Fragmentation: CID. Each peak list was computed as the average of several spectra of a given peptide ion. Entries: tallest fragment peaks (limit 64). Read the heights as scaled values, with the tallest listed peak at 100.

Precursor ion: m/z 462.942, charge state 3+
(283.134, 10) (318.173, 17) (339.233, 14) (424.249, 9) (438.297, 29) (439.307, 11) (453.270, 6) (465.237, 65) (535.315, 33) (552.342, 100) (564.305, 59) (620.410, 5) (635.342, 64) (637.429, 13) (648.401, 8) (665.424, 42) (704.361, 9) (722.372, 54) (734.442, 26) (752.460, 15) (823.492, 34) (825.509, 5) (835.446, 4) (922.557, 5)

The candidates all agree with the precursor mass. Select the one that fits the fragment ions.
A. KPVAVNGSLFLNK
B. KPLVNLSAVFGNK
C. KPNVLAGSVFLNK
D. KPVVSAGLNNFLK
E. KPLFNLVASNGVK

Best fit: B

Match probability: 0.99
Identified fragments:
mz,ion
318.173,y3
339.233,b3
424.249,internal PLVN
438.297,b4
439.307,b4 M+1
453.270,b9-17^2
465.237,y4
535.315,b10^2
552.342,b5
564.305,y5
635.342,y6
637.429,a6
648.401,b6-17
665.424,b6
704.361,y7-18
722.372,y7
734.442,b7-18
752.460,b7
823.492,b8
835.446,y8
922.557,b9